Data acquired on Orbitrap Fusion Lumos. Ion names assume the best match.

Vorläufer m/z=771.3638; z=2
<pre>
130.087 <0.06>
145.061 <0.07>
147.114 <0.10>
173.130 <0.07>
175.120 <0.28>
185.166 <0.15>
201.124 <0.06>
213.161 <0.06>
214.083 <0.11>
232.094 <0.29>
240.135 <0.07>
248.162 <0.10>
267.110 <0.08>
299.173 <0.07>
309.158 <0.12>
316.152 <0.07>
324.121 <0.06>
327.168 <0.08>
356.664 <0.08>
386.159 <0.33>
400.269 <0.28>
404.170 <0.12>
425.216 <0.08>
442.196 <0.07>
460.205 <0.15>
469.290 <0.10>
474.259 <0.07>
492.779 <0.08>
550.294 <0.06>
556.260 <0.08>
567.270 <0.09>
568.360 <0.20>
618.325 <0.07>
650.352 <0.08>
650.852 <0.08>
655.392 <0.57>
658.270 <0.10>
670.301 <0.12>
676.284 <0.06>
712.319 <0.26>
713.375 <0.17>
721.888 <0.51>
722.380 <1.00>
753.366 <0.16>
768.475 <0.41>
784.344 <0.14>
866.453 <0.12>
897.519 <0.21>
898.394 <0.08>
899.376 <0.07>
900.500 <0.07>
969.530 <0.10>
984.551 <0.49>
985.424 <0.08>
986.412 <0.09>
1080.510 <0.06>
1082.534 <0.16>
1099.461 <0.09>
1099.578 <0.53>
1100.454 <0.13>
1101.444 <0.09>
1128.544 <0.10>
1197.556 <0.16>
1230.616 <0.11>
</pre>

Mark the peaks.
145.061 [b2], 173.130 [internal-SL-CO], 175.120 [y1], 201.124 [internal-SL], 214.083 [b3-H2O], 232.094 [b3], 316.152 [internal-SLD], 327.168 [b4-H2O], 400.269 [y3], 425.216 [y7-NH3^2], 442.196 [b5-H2O], 460.205 [b5], 469.290 [y4-H3PO4], 492.779 [y9-H3PO4^2], 550.294 [y10-H3PO4^2], 567.270 [y4], 568.360 [y5-H3PO4], 650.352 [y12-H3PO4^2], 650.852 [y12-H3PO4^2 M+1], 655.392 [y6-H3PO4], 658.270 [b7-H2O], 676.284 [b7], 722.380 [precursor-H3PO4^2], 753.366 [y6], 768.475 [y7-H3PO4], 866.453 [y7], 897.519 [y8-H3PO4], 984.551 [y9-H3PO4], 1082.534 [y9], 1099.578 [y10-H3PO4], 1197.556 [y10]

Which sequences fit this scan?
SGSLDSELSVS(+79.97)PKR
Chance of being right: 99%

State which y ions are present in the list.
y1, y3, y4, y6, y7, y9 and y10.

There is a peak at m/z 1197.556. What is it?
For m/z 1197.556, the assignment is y10: the last 10 residues (DSELSVSPKR), charge 1+.

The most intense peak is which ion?
Identity of m/z 722.380: precursor-H3PO4^2 - the whole peptide after loss of phosphoric acid.

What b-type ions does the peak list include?
b2, b3, b5 and b7.